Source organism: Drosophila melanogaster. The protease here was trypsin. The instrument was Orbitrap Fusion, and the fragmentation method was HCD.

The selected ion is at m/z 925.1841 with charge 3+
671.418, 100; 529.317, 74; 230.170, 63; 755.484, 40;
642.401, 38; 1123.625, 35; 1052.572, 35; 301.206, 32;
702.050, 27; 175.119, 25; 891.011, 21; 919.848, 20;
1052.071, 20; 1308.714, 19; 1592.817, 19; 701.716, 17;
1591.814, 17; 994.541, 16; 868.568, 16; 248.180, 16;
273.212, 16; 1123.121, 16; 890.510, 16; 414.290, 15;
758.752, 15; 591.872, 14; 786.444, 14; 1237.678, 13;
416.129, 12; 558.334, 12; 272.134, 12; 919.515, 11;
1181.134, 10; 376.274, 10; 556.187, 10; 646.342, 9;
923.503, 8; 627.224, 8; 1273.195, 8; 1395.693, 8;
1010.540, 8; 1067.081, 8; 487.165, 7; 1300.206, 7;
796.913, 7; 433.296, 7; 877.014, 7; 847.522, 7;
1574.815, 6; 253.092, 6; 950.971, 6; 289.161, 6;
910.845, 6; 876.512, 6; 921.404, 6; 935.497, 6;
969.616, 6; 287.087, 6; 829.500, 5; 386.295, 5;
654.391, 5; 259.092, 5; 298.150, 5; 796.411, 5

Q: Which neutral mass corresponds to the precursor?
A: First m/z − 1.00728, then × 3: 2772.530 Da.

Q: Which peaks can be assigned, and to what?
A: 175.12 is y1; 230.17 is cleaved tag; 253.09 is internal-HD; 272.13 is y2-NH3; 273.21 is a1; 289.16 is y2; 301.21 is b1; 386.30 is a2; 414.29 is b2; 529.32 is b3; 558.33 is y5; 591.87 is b9^2; 642.40 is b4; 654.39 is y6-NH3; 671.42 is y6; 755.48 is b5; 786.44 is y7; 796.41 is y15^2; 796.91 is y15^2 isotope; 868.57 is b6; 890.51 is b15^2; 891.01 is b15^2 isotope; 919.52 is parent-NH3^3; 919.85 is parent-NH3^3 isotope; 923.50 is y8; 969.62 is b7; 994.54 is y9; 1052.07 is b18^2; 1052.57 is b18^2 isotope; 1123.12 is y21^2; 1123.63 is y21^2 isotope; 1395.69 is y13; 1591.81 is y15; 1592.82 is y15 isotope

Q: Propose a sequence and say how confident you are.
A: [+229.1629]-ALDLILTGRPVGSQEAHDIGLVNR
Conf.: very strong

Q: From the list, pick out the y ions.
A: y1, y2, y5, y6, y7, y8, y9, y13, y15 and y21.